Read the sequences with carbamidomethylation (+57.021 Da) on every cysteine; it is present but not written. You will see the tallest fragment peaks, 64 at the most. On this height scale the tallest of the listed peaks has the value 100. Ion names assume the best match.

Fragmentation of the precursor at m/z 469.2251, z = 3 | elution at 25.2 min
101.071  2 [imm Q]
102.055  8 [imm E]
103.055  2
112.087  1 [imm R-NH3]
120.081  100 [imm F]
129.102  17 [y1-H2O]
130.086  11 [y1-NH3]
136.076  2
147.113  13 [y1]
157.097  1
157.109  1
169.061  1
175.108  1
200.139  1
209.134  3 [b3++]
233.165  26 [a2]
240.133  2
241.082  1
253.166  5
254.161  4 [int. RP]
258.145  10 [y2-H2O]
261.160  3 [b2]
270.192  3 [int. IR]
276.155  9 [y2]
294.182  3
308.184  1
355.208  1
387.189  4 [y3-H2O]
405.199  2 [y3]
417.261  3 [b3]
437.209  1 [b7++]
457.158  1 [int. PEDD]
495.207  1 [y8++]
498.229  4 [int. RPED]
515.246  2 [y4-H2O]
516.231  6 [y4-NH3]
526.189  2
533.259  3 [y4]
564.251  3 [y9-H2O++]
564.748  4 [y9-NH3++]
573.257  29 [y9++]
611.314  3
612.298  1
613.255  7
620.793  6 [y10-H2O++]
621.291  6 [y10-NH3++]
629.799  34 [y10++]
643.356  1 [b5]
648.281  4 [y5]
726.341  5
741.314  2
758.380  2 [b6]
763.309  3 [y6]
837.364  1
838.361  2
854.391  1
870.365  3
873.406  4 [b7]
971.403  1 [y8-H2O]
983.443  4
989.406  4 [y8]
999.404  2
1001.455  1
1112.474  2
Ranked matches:
  FIRPEDDQEEK - confident, 99%
PTMs: none | Bonds covered: 9 of 10 | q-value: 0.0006 | Specificity: one end was not made by the enzyme | Order not fixed by the main ion series: P4-E5

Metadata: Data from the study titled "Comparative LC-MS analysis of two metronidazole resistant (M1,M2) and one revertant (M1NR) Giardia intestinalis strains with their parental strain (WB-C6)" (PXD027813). The sample originates from Giardia lamblia ATCC 50803. Sample details: material: trophozoite cells; medium: TYI-S-33; strain: WB-C6; genotype: parental, metronidazole sensitive. The enzyme used for digestion was trypsin. Mass spectrometer Q Exactive Plus, fragmentation HCD.